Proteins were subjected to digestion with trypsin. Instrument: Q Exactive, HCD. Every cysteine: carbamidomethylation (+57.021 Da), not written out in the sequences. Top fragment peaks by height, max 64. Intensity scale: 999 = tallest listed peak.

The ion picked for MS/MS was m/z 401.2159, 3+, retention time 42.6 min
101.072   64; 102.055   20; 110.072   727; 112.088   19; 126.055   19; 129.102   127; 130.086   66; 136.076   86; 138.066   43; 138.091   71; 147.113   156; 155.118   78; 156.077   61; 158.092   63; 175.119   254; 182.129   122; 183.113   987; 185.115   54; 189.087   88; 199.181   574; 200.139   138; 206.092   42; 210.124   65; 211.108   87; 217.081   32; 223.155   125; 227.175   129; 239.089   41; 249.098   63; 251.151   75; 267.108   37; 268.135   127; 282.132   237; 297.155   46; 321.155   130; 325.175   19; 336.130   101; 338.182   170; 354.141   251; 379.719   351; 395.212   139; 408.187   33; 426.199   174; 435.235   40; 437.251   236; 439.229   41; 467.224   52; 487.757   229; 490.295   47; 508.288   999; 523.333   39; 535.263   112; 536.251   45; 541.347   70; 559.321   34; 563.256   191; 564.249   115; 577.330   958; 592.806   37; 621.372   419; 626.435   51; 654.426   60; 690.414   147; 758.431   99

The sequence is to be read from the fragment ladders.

For the precursor at m/z 401.2159 in charge state 3+, the neutral mass is 1200.626 Da.

y ions, from the C-terminus, starting at water plus a proton (19.018):
y1 175.119: +156.101 = R
y2 338.182: +163.063 = Y
y3 437.251: +99.069 = V
y4 508.288: +71.037 = A
y5 621.372: +113.084 = L/I
y6 758.431: +137.059 = H
Last y -> MH+ (whole peptide): 443.20 = residues not identified by this step

Partial sequence: <443.20>HLAVYR. L = Leu or Ile.

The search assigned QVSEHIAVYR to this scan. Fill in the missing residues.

- QVSE: calculated 443.202, observed 443.20
The whole peptide comes to 1200.625 Da, against 1200.626 measured.

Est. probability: 99%
Fragment ions:
a(1)	101.072
imm E	102.055
imm H	110.072
imm R-NH3	112.088
imm Y	136.076
y(1)-NH3	158.092
y(1)	175.119
SE-CO internal	189.087
a(2)	200.139
b(2)-H2O	210.124
b(2)-NH3	211.108
SE internal	217.081
HI-CO internal	223.155
EH-H2O internal	249.098
HI internal	251.151
EH internal	267.108
b(5)-H2O++	282.132
b(3)-H2O	297.155
y(2)-NH3	321.155
SEH-H2O internal	336.130
y(2)	338.182
SEH internal	354.141
y(6)++	379.719
parent-H2O+++	395.212
b(4)-H2O	426.199
y(7)-H2O++	435.235
y(3)	437.251
SEHI internal	467.224
y(8)++	487.757
y(4)	508.288
b(5)-H2O	563.256
y(5)	621.372
y(6)	758.431